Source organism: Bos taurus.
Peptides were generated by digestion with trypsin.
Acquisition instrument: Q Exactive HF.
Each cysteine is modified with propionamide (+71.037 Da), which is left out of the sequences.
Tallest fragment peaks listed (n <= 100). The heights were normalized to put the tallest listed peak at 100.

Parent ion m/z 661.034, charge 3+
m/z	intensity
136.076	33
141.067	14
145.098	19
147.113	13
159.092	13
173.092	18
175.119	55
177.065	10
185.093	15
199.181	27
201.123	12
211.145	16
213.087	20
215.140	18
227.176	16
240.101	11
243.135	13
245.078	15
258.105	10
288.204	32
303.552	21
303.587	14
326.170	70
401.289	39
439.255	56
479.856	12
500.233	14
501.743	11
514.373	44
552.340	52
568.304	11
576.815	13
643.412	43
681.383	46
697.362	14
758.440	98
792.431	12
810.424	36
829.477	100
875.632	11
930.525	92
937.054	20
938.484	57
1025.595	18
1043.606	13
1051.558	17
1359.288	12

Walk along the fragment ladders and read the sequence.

For precursor m/z 661.034 and charge 3+: neutral mass 1980.080 Da.

y series, reading in from the C-terminus, initial value water plus a proton (19.018):
y1 175.119: +156.101 = R
y2 288.204: +113.085 = L/I
y3 401.289: +113.085 = L/I
y4 514.373: +113.084 = L/I
y5 643.412: +129.039 = E
y6 758.440: +115.028 = D
y7 829.477: +71.037 = A
y8 930.525: +101.048 = T
y9 1043.606: +113.081 = L/I
Difference between MH+ and the last y ion: 937.48 = residues not identified by this step

Stepping through the b ions from the N-terminus, beginning from a proton (1.007):
b2 213.087: +212.080 = possibly D + P
b3 326.170: +113.083 = L/I
b4 439.255: +113.085 = L/I
b5 552.340: +113.085 = L/I
b6 681.383: +129.043 = E
b7 810.424: +129.041 = E
b8 938.484: +128.060 = Q
b9 1051.558: +113.074 = L/I

The steps fix [212.080 Da]LLLEEQLTADELLLR, where a mass stands for residues that they leave open. Leu and Ile weigh the same, so both are written L.

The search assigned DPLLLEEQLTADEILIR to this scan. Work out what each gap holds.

Gap 212.080 -> DP (212.080)
Calculated mass 1980.078 Da; observed 1980.080 Da.

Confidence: 95%
What each peak is:
145.098 internal TA-CO
173.092 internal TA
175.119 y1
185.093 a2
199.181 internal LL-CO
211.145 internal PL
213.087 b2
215.140 internal LT
227.176 internal LL
243.135 internal LE
245.078 internal DE
288.204 y2
326.170 b3
401.289 y3
439.255 b4
500.233 internal LEEQ
514.373 y4
552.340 b5
643.412 y5
681.383 b6
758.440 y6
810.424 b7
829.477 y7
930.525 y8
938.484 b8
1025.595 y9-H2O
1043.606 y9
1051.558 b9